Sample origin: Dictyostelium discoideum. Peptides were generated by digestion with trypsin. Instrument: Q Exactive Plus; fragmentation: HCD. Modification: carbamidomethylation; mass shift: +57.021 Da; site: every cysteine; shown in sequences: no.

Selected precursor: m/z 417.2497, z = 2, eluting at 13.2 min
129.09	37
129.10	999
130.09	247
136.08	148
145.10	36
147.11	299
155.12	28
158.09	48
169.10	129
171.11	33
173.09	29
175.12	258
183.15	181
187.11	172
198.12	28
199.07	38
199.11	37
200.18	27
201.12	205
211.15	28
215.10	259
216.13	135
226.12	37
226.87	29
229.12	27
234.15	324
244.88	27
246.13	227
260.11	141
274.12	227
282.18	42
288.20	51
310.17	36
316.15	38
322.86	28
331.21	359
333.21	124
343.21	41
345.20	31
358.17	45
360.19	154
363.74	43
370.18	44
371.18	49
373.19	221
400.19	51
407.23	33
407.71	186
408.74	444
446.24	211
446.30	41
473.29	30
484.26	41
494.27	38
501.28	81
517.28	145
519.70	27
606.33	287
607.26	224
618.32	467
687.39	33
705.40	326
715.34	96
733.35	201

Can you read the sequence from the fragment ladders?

Precursor: m/z 417.2497; charge: 2+; neutral mass: 832.485 Da.

Here is the y series, read from the C-terminus and starting from water plus a proton (19.018):
y1 147.11: +128.09 = K
y2 234.15: +87.04 = S
y3 333.21: +99.06 = V
y4 446.30: +113.09 = L/I
y5 606.33: +160.03 = C(+57.02)
y6 705.40: +99.07 = V
How far from the last y ion to MH+? 128.09 = K

Stepping through the b ions from the N-terminus, beginning from a proton (1.007):
b? 501.28: +500.27 = a stretch that the mass alone does not identify
b? 687.39: +186.11 = a gap (could be S + V, in either order)
Between the last b ion and the whole peptide (MH+ - H2O): 128.09 = K

The peptide KVCLVSK is the match, with a theoretical mass of 832.484 Da. The mass differences alone cannot distinguish L from I.

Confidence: high
Fragment assignments: [(147.11, "y1"), (234.15, "y2"), (333.21, "y3"), (446.30, "y4"), (606.33, "y5"), (705.40, "y6"), (501.28, "b4"), (687.39, "b6"), (129.10, "y1-H2O"), (130.09, "y1-NH3"), (216.13, "y2-H2O"), (211.15, "b2-NH3"), (371.18, "b3-NH3"), (484.26, "b4-NH3"), (200.18, "a2"), (473.29, "a4"), (408.74, "p-NH3++"), (373.19, "VCL internal")]